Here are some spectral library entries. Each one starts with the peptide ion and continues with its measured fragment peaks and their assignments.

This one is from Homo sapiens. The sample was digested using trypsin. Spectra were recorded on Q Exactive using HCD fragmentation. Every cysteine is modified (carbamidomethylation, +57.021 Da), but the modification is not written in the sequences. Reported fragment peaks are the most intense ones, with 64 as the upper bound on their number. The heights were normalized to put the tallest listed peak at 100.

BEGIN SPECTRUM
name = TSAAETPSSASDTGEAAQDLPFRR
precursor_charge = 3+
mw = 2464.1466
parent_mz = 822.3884
│ mz │ RelativeIntensity │ annotation │
│ 105.882 │ 4 │  │
│ 105.937 │ 4 │  │
│ 110.071 │ 6 │  │
│ 115.087 │ 2 │ int. AA-CO │
│ 129.102 │ 9 │  │
│ 130.086 │ 3 │  │
│ 136.075 │ 3 │  │
│ 143.081 │ 5 │ int. AA │
│ 147.112 │ 4 │  │
│ 161.092 │ 5 │ a2 │
│ 171.076 │ 10 │ b2-H2O │
│ 175.119 │ 6 │ y1 │
│ 185.091 │ 2 │ int. PS │
│ 189.087 │ 5 │ b2 │
│ 199.180 │ 2 │  │
│ 201.087 │ 5 │ int. AE │
│ 230.113 │ 3 │ int. SAA │
│ 242.113 │ 16 │ b3-H2O │
│ 250.119 │ 6 │  │
│ 258.144 │ 2 │  │
│ 260.124 │ 11 │ b3 │
│ 272.124 │ 4 │ int. AAE │
│ 278.113 │ 5 │  │
│ 302.134 │ 3 │ int. AET │
│ 313.150 │ 3 │ b4-H2O │
│ 331.161 │ 8 │ b4 │
│ 341.145 │ 3 │  │
│ 344.716 │ 2 │ y5++ │
│ 359.155 │ 2 │ int. SAAE │
│ 391.197 │ 4 │  │
│ 424.182 │ 3 │  │
│ 442.194 │ 2 │ b5-H2O │
│ 460.202 │ 4 │ b5 │
│ 475.249 │ 3 │  │
│ 525.229 │ 5 │  │
│ 528.256 │ 5 │  │
│ 543.241 │ 4 │ b6-H2O │
│ 543.310 │ 8 │  │
│ 561.251 │ 3 │ b6 │
│ 627.292 │ 6 │  │
│ 635.639 │ 3 │  │
│ 663.321 │ 2 │  │
│ 680.850 │ 18 │ y12++ │
│ 683.836 │ 3 │  │
│ 688.423 │ 16 │ y5 │
│ 735.932 │ 3 │  │
│ 754.023 │ 3 │  │
│ 781.876 │ 4 │ y14++ │
│ 817.398 │ 5 │ y15++ │
│ 860.915 │ 5 │ y16++ │
│ 904.431 │ 10 │ y17++ │
│ 943.948 │ 6 │ y18-H2O++ │
│ 944.447 │ 8 │ y18-NH3++ │
│ 952.956 │ 100 │ y18++ │
│ 981.465 │ 8 │  │
│ 994.477 │ 3 │ y19-H2O++ │
│ 1003.480 │ 34 │ y19++ │
│ 1058.995 │ 8 │ y20-H2O++ │
│ 1068.000 │ 19 │ y20++ │
│ 1103.521 │ 14 │ y21++ │
│ 1116.518 │ 11 │  │
│ 1139.037 │ 8 │ y22++ │
│ 1217.479 │ 6 │  │
│ 1253.578 │ 9 │  │
END SPECTRUM
Probability: 99%

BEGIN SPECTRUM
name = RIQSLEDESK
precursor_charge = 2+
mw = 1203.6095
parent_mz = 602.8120
│ mz │ RelativeIntensity │ annotation │
│ 102.055 │ 12 │ imm(E) │
│ 110.071 │ 16 │  │
│ 112.087 │ 5 │ imm(R-NH3) │
│ 129.102 │ 57 │ y1-H2O │
│ 130.086 │ 23 │ y1-NH3 │
│ 147.113 │ 41 │ y1 │
│ 150.576 │ 9 │  │
│ 150.584 │ 7 │  │
│ 150.644 │ 5 │  │
│ 150.698 │ 5 │  │
│ 157.108 │ 5 │  │
│ 175.119 │ 22 │  │
│ 185.092 │ 5 │  │
│ 185.128 │ 7 │  │
│ 199.107 │ 5 │  │
│ 209.103 │ 11 │  │
│ 216.134 │ 16 │ y2-H2O │
│ 223.155 │ 5 │  │
│ 234.145 │ 65 │ y2 │
│ 245.076 │ 7 │ int. ED │
│ 251.150 │ 6 │  │
│ 299.171 │ 5 │  │
│ 304.177 │ 8 │  │
│ 320.135 │ 6 │  │
│ 322.186 │ 6 │  │
│ 338.134 │ 6 │  │
│ 342.177 │ 61 │  │
│ 345.176 │ 23 │ y3-H2O │
│ 359.204 │ 10 │  │
│ 363.186 │ 15 │ y3 │
│ 377.176 │ 15 │  │
│ 398.250 │ 9 │ b3 │
│ 478.214 │ 12 │ y4 │
│ 485.281 │ 8 │ b4 │
│ 537.289 │ 5 │  │
│ 541.249 │ 7 │  │
│ 569.612 │ 9 │  │
│ 570.371 │ 5 │ a5 │
│ 584.314 │ 12 │  │
│ 585.297 │ 12 │  │
│ 593.806 │ 21 │ precursor-H2O++ │
│ 594.300 │ 25 │ precursor-NH3++ │
│ 598.313 │ 5 │  │
│ 598.365 │ 12 │ b5 │
│ 606.371 │ 7 │  │
│ 627.307 │ 7 │  │
│ 656.294 │ 8 │  │
│ 699.412 │ 6 │ a6 │
│ 712.398 │ 9 │  │
│ 727.408 │ 31 │ b6 │
│ 753.344 │ 37 │  │
│ 825.409 │ 11 │ b7-NH3 │
│ 842.434 │ 100 │ b7 │
│ 847.371 │ 6 │  │
│ 883.570 │ 21 │  │
│ 943.482 │ 21 │ a8 │
│ 954.451 │ 5 │ b8-NH3 │
│ 971.477 │ 77 │ b8 │
│ 996.652 │ 5 │  │
│ 1004.536 │ 6 │  │
│ 1030.515 │ 13 │ a9 │
│ 1040.496 │ 6 │ b9-H2O │
│ 1058.508 │ 34 │ b9 │
│ 1076.522 │ 11 │  │
END SPECTRUM
Probability: 99%

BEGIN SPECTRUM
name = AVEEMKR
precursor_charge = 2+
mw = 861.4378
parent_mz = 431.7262
│ mz │ RelativeIntensity │ annotation │
│ 101.071 │ 3 │  │
│ 102.055 │ 3 │ imm(E) │
│ 107.815 │ 4 │  │
│ 107.820 │ 2 │  │
│ 110.071 │ 6 │  │
│ 112.087 │ 2 │ imm(R-NH3) │
│ 116.071 │ 1 │  │
│ 129.102 │ 35 │  │
│ 130.086 │ 4 │  │
│ 136.075 │ 2 │  │
│ 143.118 │ 76 │ a2 │
│ 147.112 │ 4 │  │
│ 158.092 │ 2 │ y1-NH3 │
│ 171.113 │ 22 │ b2 │
│ 175.086 │ 2 │  │
│ 175.119 │ 57 │ y1 │
│ 201.123 │ 11 │ int. VE-CO │
│ 209.103 │ 4 │  │
│ 229.117 │ 2 │ int. VE │
│ 237.123 │ 9 │  │
│ 243.181 │ 3 │  │
│ 257.160 │ 2 │  │
│ 258.145 │ 2 │  │
│ 259.092 │ 2 │ int. EE │
│ 273.146 │ 2 │ y4-H2O++ │
│ 274.187 │ 2 │  │
│ 275.170 │ 2 │  │
│ 286.187 │ 8 │ y2-NH3 │
│ 298.678 │ 2 │  │
│ 299.181 │ 5 │  │
│ 303.213 │ 6 │ y2 │
│ 303.884 │ 2 │  │
│ 308.170 │ 1 │  │
│ 322.186 │ 2 │  │
│ 337.667 │ 20 │ y5-H2O++ │
│ 346.673 │ 8 │ y5++ │
│ 361.165 │ 2 │  │
│ 389.255 │ 2 │  │
│ 396.206 │ 14 │ y6++ │
│ 396.235 │ 4 │  │
│ 397.218 │ 1 │  │
│ 402.176 │ 2 │  │
│ 413.260 │ 2 │  │
│ 414.245 │ 18 │  │
│ 417.227 │ 2 │ y3-NH3 │
│ 423.218 │ 2 │  │
│ 434.253 │ 13 │ y3 │
│ 459.291 │ 2 │  │
│ 474.216 │ 2 │  │
│ 545.285 │ 2 │ y4-H2O │
│ 563.296 │ 30 │ y4 │
│ 574.367 │ 3 │  │
│ 587.299 │ 1 │  │
│ 596.349 │ 2 │  │
│ 597.354 │ 5 │  │
│ 615.333 │ 2 │  │
│ 633.346 │ 5 │  │
│ 674.328 │ 11 │ y5-H2O │
│ 675.315 │ 5 │ y5-NH3 │
│ 692.337 │ 100 │ y5 │
│ 791.405 │ 6 │ y6 │
END SPECTRUM
Probability: 99%

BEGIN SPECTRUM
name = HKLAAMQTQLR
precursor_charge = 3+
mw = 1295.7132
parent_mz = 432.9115
│ mz │ RelativeIntensity │ annotation │
│ 101.071 │ 17 │ imm(Q) │
│ 102.055 │ 14 │  │
│ 104.053 │ 34 │ imm(M) │
│ 108.302 │ 7 │  │
│ 110.071 │ 55 │ imm(H) │
│ 112.087 │ 9 │ imm(R-NH3) │
│ 115.087 │ 11 │  │
│ 116.071 │ 15 │  │
│ 120.081 │ 12 │  │
│ 127.086 │ 7 │  │
│ 129.066 │ 10 │  │
│ 129.102 │ 99 │  │
│ 130.086 │ 20 │  │
│ 133.043 │ 8 │  │
│ 147.113 │ 26 │  │
│ 158.092 │ 65 │ y1-NH3 │
│ 167.081 │ 7 │  │
│ 175.119 │ 92 │ y1 │
│ 185.128 │ 7 │ int. LA │
│ 185.164 │ 6 │  │
│ 195.076 │ 11 │  │
│ 200.139 │ 7 │  │
│ 211.647 │ 9 │  │
│ 213.086 │ 10 │  │
│ 230.113 │ 8 │ int. QT │
│ 230.655 │ 8 │  │
│ 231.112 │ 14 │  │
│ 240.134 │ 9 │  │
│ 244.652 │ 13 │  │
│ 246.155 │ 10 │  │
│ 247.166 │ 28 │  │
│ 258.144 │ 12 │  │
│ 266.160 │ 9 │ b2 │
│ 266.175 │ 10 │  │
│ 271.176 │ 12 │ y2-NH3 │
│ 276.155 │ 8 │  │
│ 280.171 │ 21 │  │
│ 288.203 │ 20 │ y2 │
│ 288.684 │ 79 │  │
│ 302.681 │ 22 │  │
│ 312.685 │ 9 │  │
│ 314.182 │ 10 │ y5-H2O++ │
│ 335.196 │ 7 │  │
│ 359.239 │ 11 │  │
│ 361.234 │ 8 │ b3-H2O │
│ 373.187 │ 6 │  │
│ 399.234 │ 11 │ y3-NH3 │
│ 416.194 │ 20 │  │
│ 416.260 │ 29 │ y3 │
│ 450.281 │ 8 │ b4 │
│ 488.295 │ 8 │  │
│ 508.252 │ 9 │  │
│ 517.308 │ 100 │ y4 │
│ 521.319 │ 25 │ b5 │
│ 599.377 │ 9 │  │
│ 610.331 │ 8 │  │
│ 627.354 │ 16 │ y5-H2O │
│ 628.339 │ 56 │ y5-NH3 │
│ 632.351 │ 8 │  │
│ 637.292 │ 7 │  │
│ 645.366 │ 60 │ y5 │
│ 652.359 │ 11 │ b6 │
│ 759.384 │ 6 │ y6-NH3 │
│ 776.407 │ 11 │ y6 │
END SPECTRUM
Probability: 99%

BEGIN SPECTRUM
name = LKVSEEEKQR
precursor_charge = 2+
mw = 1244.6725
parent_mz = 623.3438
│ mz │ RelativeIntensity │ annotation │
│ 100.602 │ 2 │  │
│ 110.071 │ 2 │  │
│ 111.609 │ 2 │  │
│ 125.515 │ 1 │  │
│ 129.096 │ 2 │  │
│ 129.102 │ 95 │  │
│ 129.108 │ 2 │  │
│ 136.075 │ 2 │  │
│ 156.077 │ 5 │  │
│ 159.582 │ 1 │  │
│ 175.119 │ 11 │ y1 │
│ 197.165 │ 2 │  │
│ 209.107 │ 3 │  │
│ 209.117 │ 1 │  │
│ 210.161 │ 1 │  │
│ 225.160 │ 2 │ b2-NH3 │
│ 231.395 │ 1 │  │
│ 242.186 │ 27 │ b2 │
│ 256.165 │ 13 │  │
│ 258.145 │ 1 │ int. EK │
│ 303.177 │ 2 │ y2 │
│ 303.882 │ 2 │  │
│ 323.243 │ 2 │ b3-H2O │
│ 324.229 │ 1 │ b3-NH3 │
│ 338.101 │ 1 │  │
│ 341.254 │ 18 │ b3 │
│ 343.196 │ 1 │  │
│ 350.135 │ 4 │  │
│ 369.192 │ 2 │  │
│ 428.282 │ 1 │ b4 │
│ 431.273 │ 6 │ y3 │
│ 437.250 │ 17 │  │
│ 453.220 │ 6 │ y7++ │
│ 474.257 │ 2 │  │
│ 495.199 │ 5 │  │
│ 502.752 │ 15 │ y8++ │
│ 551.609 │ 1 │  │
│ 551.740 │ 2 │  │
│ 557.797 │ 2 │ y9-H2O++ │
│ 558.291 │ 1 │ y9-NH3++ │
│ 560.314 │ 6 │ y4 │
│ 563.167 │ 1 │  │
│ 564.818 │ 1 │  │
│ 565.309 │ 2 │  │
│ 566.800 │ 29 │ y9++ │
│ 573.821 │ 7 │  │
│ 606.300 │ 2 │  │
│ 614.335 │ 5 │ precursor-H2O++ │
│ 686.373 │ 2 │ b6 │
│ 689.354 │ 14 │ y5 │
│ 726.890 │ 1 │  │
│ 777.408 │ 6 │  │
│ 788.314 │ 2 │  │
│ 815.414 │ 2 │ b7 │
│ 818.398 │ 12 │ y6 │
│ 841.930 │ 5 │  │
│ 845.339 │ 4 │  │
│ 887.425 │ 2 │ y7-H2O │
│ 888.403 │ 2 │ y7-NH3 │
│ 905.430 │ 80 │ y7 │
│ 986.489 │ 4 │ y8-H2O │
│ 987.476 │ 4 │ y8-NH3 │
│ 989.392 │ 6 │  │
│ 1004.498 │ 100 │ y8 │
END SPECTRUM
Probability: 99%